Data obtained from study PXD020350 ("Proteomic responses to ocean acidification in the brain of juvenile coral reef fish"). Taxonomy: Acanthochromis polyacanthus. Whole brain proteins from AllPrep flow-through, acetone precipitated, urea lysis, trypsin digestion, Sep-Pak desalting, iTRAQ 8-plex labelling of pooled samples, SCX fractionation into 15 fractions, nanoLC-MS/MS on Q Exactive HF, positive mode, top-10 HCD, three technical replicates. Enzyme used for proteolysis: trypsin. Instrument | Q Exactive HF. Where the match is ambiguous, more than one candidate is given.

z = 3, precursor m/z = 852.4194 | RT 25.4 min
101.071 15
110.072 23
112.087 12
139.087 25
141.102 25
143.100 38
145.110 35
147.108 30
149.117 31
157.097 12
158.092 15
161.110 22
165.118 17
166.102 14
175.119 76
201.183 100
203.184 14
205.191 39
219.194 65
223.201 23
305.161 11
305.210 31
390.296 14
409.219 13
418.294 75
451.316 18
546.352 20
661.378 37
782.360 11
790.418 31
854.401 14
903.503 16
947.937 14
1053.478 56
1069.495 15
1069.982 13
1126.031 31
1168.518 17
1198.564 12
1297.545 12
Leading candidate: [iTRAQ8plex]-LQDEIAQREDAEANMQSFR
Confidence: very strong
Formula: C99[13C]7H171N32[15N]O38S | Theoretical neutral mass: 2554.2389 Da | Share of listed intensity explained: 45% | Bonds covered: 11 of 18 | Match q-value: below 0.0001 | Organism: Acanthochromis polyacanthus | Stretches of unproven order: A6-R8, A11-A13, N14-Q16, S17-F18
Marked peaks:
* 175.119 = y1
* 418.294 = b1
* 1053.478 = y9
* 661.378 = b3
* 790.418 = b4
* 305.210 = intact tag
* 546.352 = b2
* 1168.518 = y10
* 903.503 = b5
* 158.092 = y1-NH3
* 101.071 = Imm-Q
* 1069.495 = y18++
* 390.296 = a1
* 947.937 = y16++
* 409.219 = y3
* 1297.545 = y11
* 112.087 = Imm-R-NH3
* 782.360 = y6
* 305.161 = y2-NH3